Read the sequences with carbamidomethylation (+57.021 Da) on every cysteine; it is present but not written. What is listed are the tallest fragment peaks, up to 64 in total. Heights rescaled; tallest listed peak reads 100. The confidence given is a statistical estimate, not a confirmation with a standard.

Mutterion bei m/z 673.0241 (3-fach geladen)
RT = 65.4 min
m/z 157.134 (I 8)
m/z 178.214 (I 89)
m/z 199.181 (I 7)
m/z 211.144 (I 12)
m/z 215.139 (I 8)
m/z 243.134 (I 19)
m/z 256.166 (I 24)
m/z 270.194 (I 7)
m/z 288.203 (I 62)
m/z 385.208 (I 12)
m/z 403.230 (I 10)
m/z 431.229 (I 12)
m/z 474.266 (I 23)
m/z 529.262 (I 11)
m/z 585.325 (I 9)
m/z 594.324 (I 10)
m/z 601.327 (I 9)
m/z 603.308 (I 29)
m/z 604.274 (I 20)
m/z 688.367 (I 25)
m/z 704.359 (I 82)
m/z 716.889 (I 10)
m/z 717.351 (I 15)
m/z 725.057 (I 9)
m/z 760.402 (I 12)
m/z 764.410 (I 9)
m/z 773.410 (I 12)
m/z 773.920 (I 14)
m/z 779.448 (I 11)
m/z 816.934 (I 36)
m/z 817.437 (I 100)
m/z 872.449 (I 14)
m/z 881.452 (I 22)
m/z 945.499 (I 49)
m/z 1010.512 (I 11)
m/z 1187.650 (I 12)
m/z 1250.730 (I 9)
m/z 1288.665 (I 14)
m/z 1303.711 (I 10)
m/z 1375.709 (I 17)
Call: AALESGISTK(gg)QLTEADLR, probability 99%
Molecular formula: C84H145N25O32
Theoretical neutral mass: 2016.0487 Da
Precursor mass error: +0.9 ppm
Intensity explained: 69%
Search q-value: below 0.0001
From protein: MAGUK p55 subfamily member 2 (MPP2, Q14168)
Protein positions: 506-523
Protein's organism: Homo sapiens
Residues whose order the peaks leave open: A1-L3, S8-T9, L17-R18
Assignments:
- 215.139: internal-LT
- 243.134: internal-LE
- 256.166: b(3)+
- 270.194: y(2)-H2O+
- 288.203: y(2)+
- 385.208: b(4)+
- 403.230: y(3)+
- 474.266: y(4)+
- 529.262: b(6)+
- 585.325: y(9)-H2O++
- 594.324: y(9)++
- 603.308: y(5)+
- 688.367: y(11)++
- 704.359: y(6)+
- 764.410: y(13)-H2O++
- 773.410: y(13)++
- 816.934: y(14)++
- 817.437: y(7)+
- 872.449: y(15)-H2O++
- 881.452: y(15)++
- 945.499: y(8)+
- 1187.650: y(9)+
- 1375.709: y(11)+

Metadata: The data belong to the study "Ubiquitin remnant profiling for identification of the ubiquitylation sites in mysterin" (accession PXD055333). Taxon: Homo sapiens. Recorded for this sample: strain: HEK293T; material: cells; extract: K-ε-GG ubiquitin remnant peptide enrichment. The protein sample was treated with trypsin for digestion. Which instrument and fragmentation? Orbitrap Fusion Lumos and HCD.